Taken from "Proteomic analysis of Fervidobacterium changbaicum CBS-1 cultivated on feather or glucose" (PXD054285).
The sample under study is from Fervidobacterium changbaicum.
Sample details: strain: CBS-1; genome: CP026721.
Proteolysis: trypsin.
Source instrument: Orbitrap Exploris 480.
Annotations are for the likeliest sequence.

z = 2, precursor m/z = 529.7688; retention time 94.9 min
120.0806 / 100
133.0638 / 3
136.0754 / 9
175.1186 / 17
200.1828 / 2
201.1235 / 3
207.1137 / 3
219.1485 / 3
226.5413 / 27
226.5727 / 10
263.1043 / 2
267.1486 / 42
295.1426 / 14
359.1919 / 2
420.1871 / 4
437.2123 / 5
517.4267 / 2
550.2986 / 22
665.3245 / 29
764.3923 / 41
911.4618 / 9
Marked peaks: 120.0806 = immonium F, 175.1186 = y1+, 263.1043 = int FD, 267.1486 = a2+, 295.1426 = b2+, 420.1871 = y3-NH3+, 437.2123 = y3+, 550.2986 = y4+, 665.3245 = y5+, 764.3923 = y6+, 911.4618 = y7+
Best candidate: FFVDLFDR (0.99)
Modified residues: none; Elemental formula: C52H71N11O13; Monoisotopic mass: 1057.5233 Da; Error: -0.2 ppm; Share of listed intensity explained: 82%; Bonds covered: 6 of 7; Taxon: Fervidobacterium changbaicum; Observed mass: 1057.523 Da; Order taken from the database: F6-D7